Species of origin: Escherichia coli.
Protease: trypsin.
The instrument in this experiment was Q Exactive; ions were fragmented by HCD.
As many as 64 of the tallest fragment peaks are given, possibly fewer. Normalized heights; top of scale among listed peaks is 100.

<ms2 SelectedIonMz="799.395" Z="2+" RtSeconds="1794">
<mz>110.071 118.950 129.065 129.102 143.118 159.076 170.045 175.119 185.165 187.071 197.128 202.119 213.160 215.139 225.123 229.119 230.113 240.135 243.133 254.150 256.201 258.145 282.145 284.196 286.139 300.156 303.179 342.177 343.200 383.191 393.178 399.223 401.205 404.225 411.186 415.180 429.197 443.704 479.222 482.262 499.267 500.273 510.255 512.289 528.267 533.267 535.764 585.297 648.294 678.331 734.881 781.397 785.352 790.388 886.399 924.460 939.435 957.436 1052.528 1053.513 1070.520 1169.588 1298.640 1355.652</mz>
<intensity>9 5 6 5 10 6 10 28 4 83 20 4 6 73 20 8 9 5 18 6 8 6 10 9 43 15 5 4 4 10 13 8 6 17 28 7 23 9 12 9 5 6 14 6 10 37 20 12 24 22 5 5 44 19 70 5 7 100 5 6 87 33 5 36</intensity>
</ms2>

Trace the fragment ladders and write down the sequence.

Neutral precursor mass: 1596.775 Da, from m/z 799.395 at charge 2+.

Start at 19.018 (water plus a proton) and follow the y series from the C-terminus:
y1 175.119: +156.101 = R
y2 303.179: +128.060 = Q
y3 404.225: +101.046 = T
y4 533.267: +129.042 = E
y5 648.294: +115.027 = D
y6 785.352: +137.058 = H
y7 886.399: +101.047 = T
y8 957.436: +71.037 = A
y9 1070.520: +113.084 = L/I
y10 1169.588: +99.068 = V
y11 1298.640: +129.052 = E
y12 1355.652: +57.012 = G
What is left from the last y ion to MH+: 242.13 = a gap that could be E + L/I, or K + N

Beginning at a proton (1.007), read the b ions from the N-terminus:
b2 243.133: +242.126 = a gap that could be E + L/I, or K + N
b3 300.156: +57.023 = G
b4 429.197: +129.041 = E
b5 528.267: +99.070 = V

Putting the steps together: <gap 242.126>GEVLATHDETQR. This is not a full sequence. Mass does not tell L from I, so L stands for either.

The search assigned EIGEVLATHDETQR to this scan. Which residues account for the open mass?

EI accounts for the 242.126 gap (calc. 242.127).
Its calculated mass is 1596.774 Da, and the precursor gives 1596.775.

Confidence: 0.99
Fragment annotation:
  957.436 y8
  1070.520 y9
  187.071 int GE
  215.139 a2
  886.399 y7
  785.352 y6
  286.139 int GEV
  533.267 y4
  1355.652 y12
  1169.588 y10
  411.186 b4-H2O
  175.119 y1
  648.294 y5
  429.197 b4
  678.331 y12^2+
  225.123 b2-H2O
  535.764 y9^2+
  790.388 precursor-H2O^2+
  243.133 b2
  404.225 y3
  300.156 b3
  510.255 b5-H2O
  585.297 y10^2+
  479.222 y8^2+
  528.267 b5
  282.145 b3-H2O
  443.704 y7^2+
  110.071 imm. H
  230.113 int TQ
  284.196 int VLA
  229.119 int EV
  399.223 int IGEV
  939.435 y8-H2O
  159.076 int GE-CO
  401.205 a4
  213.160 int VL
  500.273 a5
  303.179 y2
  1298.640 y11
  185.165 int VL-CO
  202.119 int TQ-CO